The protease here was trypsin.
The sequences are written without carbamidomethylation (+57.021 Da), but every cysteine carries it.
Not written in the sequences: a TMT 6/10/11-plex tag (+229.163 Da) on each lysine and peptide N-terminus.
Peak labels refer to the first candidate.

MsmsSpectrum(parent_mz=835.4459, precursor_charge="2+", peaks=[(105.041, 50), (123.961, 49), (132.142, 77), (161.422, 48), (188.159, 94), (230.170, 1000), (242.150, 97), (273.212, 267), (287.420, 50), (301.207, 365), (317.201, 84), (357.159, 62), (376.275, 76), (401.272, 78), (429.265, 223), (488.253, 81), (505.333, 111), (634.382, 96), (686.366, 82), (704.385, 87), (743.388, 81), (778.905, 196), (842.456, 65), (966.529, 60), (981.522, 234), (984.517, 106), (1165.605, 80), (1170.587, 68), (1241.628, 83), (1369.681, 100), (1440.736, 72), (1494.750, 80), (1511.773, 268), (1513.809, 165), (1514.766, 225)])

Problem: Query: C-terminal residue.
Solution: L/I, leucine or isoleucine.

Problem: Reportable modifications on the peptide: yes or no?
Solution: No, none.

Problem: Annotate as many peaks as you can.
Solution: y4 (488.253), y11 (1170.587), y12 (1241.628), y13 (1369.681), b1 (301.207), b2 (429.265), b5 (686.366), b6 (743.388), b7 (842.456), y2-H2O (242.150), b8-NH3 (981.522), b10-NH3 (1165.605), a1 (273.212), a2 (401.272), int PMQ (357.159), cleaved tag (230.170)

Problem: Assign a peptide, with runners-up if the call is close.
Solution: AQAGEGVRPSPMQL
How sure: confident, 99%

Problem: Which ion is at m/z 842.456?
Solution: The ion observed at m/z 842.456 is b7. It represents the first 7 residues (AQAGEGV), charge 1+.

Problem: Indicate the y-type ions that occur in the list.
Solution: y4, y11, y12 and y13.

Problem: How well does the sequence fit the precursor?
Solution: We calculate m/z 835.4483, so the error is -2.9 ppm.